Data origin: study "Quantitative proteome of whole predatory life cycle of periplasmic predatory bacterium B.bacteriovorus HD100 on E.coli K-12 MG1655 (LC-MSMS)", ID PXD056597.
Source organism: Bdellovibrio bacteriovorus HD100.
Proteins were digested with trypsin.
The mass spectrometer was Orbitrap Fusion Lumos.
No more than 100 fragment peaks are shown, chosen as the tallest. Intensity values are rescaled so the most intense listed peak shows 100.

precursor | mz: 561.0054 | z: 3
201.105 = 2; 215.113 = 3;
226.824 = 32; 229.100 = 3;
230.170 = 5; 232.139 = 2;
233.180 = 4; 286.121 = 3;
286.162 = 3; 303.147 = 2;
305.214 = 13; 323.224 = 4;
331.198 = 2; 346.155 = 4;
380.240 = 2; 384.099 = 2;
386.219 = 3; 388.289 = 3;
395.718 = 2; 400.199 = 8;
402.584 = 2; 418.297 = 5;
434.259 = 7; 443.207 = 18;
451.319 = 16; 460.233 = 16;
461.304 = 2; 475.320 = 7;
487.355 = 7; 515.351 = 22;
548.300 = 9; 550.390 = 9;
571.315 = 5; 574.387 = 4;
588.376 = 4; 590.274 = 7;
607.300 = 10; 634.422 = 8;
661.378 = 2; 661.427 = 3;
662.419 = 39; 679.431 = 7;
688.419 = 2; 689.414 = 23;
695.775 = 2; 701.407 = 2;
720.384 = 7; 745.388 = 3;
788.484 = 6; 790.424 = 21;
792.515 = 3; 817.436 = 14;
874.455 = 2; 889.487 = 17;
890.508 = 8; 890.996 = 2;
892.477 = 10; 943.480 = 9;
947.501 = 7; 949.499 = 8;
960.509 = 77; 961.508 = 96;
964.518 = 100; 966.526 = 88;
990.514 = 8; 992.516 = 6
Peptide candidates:
1. (tmtpro)-QDIEVIEVK(tmtpro): 0.90
Molecular formula: C63[13C]14H131N13[15N]4O23 | Theoretical neutral mass: 1679.9955 Da | Precursor mass error: -0.7 ppm | Matched intensity: 12% | Bond coverage: 7 of 8 | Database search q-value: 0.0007 | Protein: DUF3108 domain-containing protein (Bd0042, Q6MRN3) | Residues: 119-127 | Species: Bdellovibrio bacteriovorus
Annotated peaks: y1 +K(tmtpro) = 451.32; y2 +V = 550.39; y3 +E = 679.43; y4 +I = 792.52; b2 +(tmtpro)-QD = 548.30; b3 +I = 661.38; b4 +E = 790.42; b5 +V = 889.49; y3-H2O = 661.43; whole tag = 305.21